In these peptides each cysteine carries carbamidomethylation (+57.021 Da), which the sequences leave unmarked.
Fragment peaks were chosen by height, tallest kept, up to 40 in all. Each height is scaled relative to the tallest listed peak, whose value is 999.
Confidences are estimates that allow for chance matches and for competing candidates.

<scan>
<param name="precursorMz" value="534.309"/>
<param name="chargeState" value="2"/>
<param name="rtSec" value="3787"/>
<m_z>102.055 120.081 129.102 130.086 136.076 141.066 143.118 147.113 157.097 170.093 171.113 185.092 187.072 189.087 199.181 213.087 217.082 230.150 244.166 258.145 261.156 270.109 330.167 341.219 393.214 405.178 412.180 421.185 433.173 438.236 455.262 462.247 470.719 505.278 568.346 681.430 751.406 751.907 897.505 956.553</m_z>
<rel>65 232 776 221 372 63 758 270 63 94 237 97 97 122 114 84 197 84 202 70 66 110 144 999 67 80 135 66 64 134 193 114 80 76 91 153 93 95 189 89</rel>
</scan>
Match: AVSELINPPK (0.99)
Bond coverage: 8 of 9; Order not fixed by the main ion series: A1-V2
Marked peaks:
  102.055 immonium E
  129.102 y1-H2O
  130.086 y1-NH3
  143.118 a2
  147.113 y1
  171.113 b2
  189.087 internal-SE-CO
  217.082 internal-SE
  230.150 a3
  244.166 y2
  258.145 b3
  330.167 internal-SEL
  341.219 y3
  438.236 y4-NH3
  455.262 y4
  568.346 y5
  681.430 y6
  897.505 y8

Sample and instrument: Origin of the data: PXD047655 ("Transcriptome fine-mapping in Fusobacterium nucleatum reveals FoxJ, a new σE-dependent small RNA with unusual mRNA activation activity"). Sample source (organism): Fusobacterium nucleatum subsp. nucleatum ATCC 23726. Sample conditions: strain: ATCC 23726; material: cells; genome: NZ_CP028109.1. For digestion, trypsin was used. MS instrument: Orbitrap Fusion | fragmentation: HCD.